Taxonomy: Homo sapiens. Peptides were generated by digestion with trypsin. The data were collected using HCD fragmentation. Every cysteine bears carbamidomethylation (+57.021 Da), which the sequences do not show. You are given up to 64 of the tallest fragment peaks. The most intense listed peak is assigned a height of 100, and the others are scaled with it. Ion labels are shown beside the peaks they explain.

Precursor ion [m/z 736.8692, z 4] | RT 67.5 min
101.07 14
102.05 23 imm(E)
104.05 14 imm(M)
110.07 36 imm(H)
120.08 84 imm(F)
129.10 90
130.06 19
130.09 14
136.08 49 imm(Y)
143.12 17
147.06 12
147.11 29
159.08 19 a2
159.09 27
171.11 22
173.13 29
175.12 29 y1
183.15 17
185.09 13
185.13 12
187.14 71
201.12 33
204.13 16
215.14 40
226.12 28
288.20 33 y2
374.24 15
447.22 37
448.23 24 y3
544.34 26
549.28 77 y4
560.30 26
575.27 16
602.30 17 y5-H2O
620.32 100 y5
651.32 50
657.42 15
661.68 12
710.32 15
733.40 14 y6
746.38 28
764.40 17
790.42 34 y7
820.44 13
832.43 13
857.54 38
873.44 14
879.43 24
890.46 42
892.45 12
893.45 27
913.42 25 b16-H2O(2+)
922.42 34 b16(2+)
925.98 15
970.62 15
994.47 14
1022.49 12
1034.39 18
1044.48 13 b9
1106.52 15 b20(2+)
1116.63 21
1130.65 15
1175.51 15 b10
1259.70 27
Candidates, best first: {"GEPAHFEYLMYPLHSAPITGLATCIR": "90%"}
Formula: C134H202N34O37S2
Monoisotopic mass: 2943.4412 Da
Mass error: +2.2 ppm